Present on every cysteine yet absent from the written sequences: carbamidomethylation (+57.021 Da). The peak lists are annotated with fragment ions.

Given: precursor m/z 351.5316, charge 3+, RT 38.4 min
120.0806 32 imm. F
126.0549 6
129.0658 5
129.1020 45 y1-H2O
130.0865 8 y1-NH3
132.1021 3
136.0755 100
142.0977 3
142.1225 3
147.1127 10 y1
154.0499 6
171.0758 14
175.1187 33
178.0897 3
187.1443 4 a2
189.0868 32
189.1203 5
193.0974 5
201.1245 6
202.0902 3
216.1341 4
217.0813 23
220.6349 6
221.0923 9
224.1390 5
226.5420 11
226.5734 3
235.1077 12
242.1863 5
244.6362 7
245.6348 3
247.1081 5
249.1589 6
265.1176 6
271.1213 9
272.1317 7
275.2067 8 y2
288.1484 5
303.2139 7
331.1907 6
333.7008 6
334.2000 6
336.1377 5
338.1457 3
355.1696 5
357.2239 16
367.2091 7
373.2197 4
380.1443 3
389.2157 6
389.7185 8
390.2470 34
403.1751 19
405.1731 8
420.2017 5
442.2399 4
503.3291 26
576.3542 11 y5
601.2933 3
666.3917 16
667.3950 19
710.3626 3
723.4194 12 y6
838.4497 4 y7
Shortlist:
1. ITDFGMIKK (fairly confident)
Modifications: none
Formula: C48H81N11O13S
Calculated mass: 1051.5736 Da
Precursor error: -0.6 ppm
Explained intensity: 19%
From protein: Phosphomannomutase (Ferpe_1295, H9UCY0)
Location: 181-189
Residues the ladder does not order: I1-T2, G5-I7

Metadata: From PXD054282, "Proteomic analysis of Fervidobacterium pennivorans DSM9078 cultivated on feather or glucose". The sample comes from Fervidobacterium pennivorans DSM 9078. Proteolysis: trypsin. Instrument | Orbitrap Exploris 480.